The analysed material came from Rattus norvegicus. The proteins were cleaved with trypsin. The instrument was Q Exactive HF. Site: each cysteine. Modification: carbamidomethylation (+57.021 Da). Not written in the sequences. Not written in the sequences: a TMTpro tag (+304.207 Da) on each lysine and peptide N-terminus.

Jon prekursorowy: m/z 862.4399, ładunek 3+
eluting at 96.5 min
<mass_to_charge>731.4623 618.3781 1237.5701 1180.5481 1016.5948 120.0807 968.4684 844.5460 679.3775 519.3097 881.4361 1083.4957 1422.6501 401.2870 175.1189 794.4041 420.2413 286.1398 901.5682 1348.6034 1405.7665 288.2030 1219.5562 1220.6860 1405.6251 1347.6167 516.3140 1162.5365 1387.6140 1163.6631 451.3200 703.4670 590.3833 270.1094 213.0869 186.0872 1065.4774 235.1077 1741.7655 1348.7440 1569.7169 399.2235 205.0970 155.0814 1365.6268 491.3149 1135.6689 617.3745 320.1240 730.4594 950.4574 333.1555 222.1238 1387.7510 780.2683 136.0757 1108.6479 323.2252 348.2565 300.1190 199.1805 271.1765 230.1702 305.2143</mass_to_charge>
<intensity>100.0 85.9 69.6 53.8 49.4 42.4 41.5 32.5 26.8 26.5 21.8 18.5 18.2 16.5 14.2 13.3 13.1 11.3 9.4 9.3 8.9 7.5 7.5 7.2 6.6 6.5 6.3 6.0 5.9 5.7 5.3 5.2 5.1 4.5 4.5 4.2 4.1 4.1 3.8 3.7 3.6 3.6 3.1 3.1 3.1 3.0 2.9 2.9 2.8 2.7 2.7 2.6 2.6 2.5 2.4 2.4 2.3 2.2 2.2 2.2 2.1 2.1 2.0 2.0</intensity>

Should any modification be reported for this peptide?
Nope.

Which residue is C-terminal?
That is arginine (R).

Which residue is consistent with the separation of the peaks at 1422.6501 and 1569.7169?
Gap: 147.0668 | Match: phenylalanine (F) | Residue mass: 147.0684

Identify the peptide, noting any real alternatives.
DVVILGDFGQGPDSSDYDILR (prob. 0.99)

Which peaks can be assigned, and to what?
120.0807: F immonium
136.0757: Y immonium
155.0814: internal-GP
175.1189: y1
186.0872: internal-GQ
205.0970: internal-FG
213.0869: internal-PD
270.1094: internal-GPD
271.1765: y2-NH3
286.1398: internal-LGD
288.2030: y2
300.1190: internal-PDS
305.2143: intact tag
320.1240: internal-GDF
333.1555: internal-FGQ
399.2235: internal-ILGD
401.2870: y3
420.2413: b1
491.3149: a2
516.3140: y4
519.3097: b2
590.3833: a3
618.3781: b3
679.3775: y5
703.4670: a4
731.4623: b4
794.4041: y6
844.5460: b5
881.4361: y7
901.5682: b6
950.4574: y8-H2O
968.4684: y8
1016.5948: b7
1065.4774: y9-H2O
1083.4957: y9
1135.6689: a8
1162.5365: y10-H2O
1163.6631: b8
1180.5481: y10
1219.5562: y11-H2O
1220.6860: b9
1237.5701: y11
1347.6167: y12-H2O
1348.6034: y12-NH3
1348.7440: b10
1365.6268: y12
1387.7510: b11-H2O
1405.6251: y13-NH3
1405.7665: b11
1422.6501: y13
1569.7169: y14
1741.7655: y16

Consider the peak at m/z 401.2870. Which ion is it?
The peak at m/z 401.2870 is y3: the last 3 residues (ILR), charge 1+.

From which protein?
Endonuclease/exonuclease/phosphatase family domain-containing protein 1 (Eepd1, Q5XI74), residues 442 to 462.

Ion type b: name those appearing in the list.
b1, b2, b3, b4, b5, b6, b7, b8, b9, b10 and b11.

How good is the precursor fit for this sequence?
-0.1 ppm, based on a calculated m/z of 862.4400.